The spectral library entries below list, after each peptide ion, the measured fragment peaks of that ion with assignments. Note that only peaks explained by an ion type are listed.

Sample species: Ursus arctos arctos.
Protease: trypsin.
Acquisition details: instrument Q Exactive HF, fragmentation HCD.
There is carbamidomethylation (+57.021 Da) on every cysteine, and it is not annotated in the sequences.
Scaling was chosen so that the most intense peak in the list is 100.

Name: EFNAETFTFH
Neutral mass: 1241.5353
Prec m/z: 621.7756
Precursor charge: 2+
> 87.0560,16 <imm(N)>
> 102.0555,15 <a1>
> 110.0717,28 <imm(H)>
> 120.0812,54 <imm(F)>
> 156.0770,100 <y1>
> 158.0927,12 <int. NA-CO>
> 186.0888,18 <int. NA>
> 249.1237,81 <a2>
> 259.1082,31 <b2-H2O>
> 262.1194,8 <int. FN>
> 277.1192,12 <b2>
> 285.1350,8 <y2-H2O>
> 303.1453,43 <y2>
> 315.1285,7 <int. NAE>
> 332.1606,9 <int. TFT-H2O>
> 350.1736,6 <int. TFT>
> 373.1508,68 <b3-H2O>
> 391.1602,7 <b3>
> 404.1931,33 <y3>
> 444.1880,16 <b4-H2O>
> 551.2626,20 <y4>
> 652.3094,35 <y5>
> 763.3418,12 <y6-H2O>
> 781.3544,19 <y6>
> 852.3888,16 <y7>
> 966.4354,12 <y8>
Reliability: 0.99